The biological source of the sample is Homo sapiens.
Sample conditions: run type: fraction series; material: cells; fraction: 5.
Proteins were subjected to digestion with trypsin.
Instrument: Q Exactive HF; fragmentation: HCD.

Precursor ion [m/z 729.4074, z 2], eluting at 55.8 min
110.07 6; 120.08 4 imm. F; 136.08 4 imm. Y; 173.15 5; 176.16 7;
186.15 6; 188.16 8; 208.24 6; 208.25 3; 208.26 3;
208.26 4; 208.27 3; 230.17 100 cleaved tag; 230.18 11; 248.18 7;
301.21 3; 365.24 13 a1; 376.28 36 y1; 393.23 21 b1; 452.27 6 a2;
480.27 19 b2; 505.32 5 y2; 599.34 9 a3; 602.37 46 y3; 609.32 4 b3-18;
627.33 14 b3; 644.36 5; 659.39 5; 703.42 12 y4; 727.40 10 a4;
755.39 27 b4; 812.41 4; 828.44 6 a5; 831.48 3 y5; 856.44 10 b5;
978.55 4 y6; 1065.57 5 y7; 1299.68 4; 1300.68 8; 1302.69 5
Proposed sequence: [TMT6plex]-YSFQTPEK[TMT6plex]
Chance of being right: 0.99
Other possibilities: none close
PTMs: a TMT 6/10/11-plex tag on the N-terminus and a TMT 6/10/11-plex tag on K8; Monoisotopic mass: 1456.7968 Da; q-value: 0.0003; Species: Homo sapiens; Neutral mass: 1456.800 Da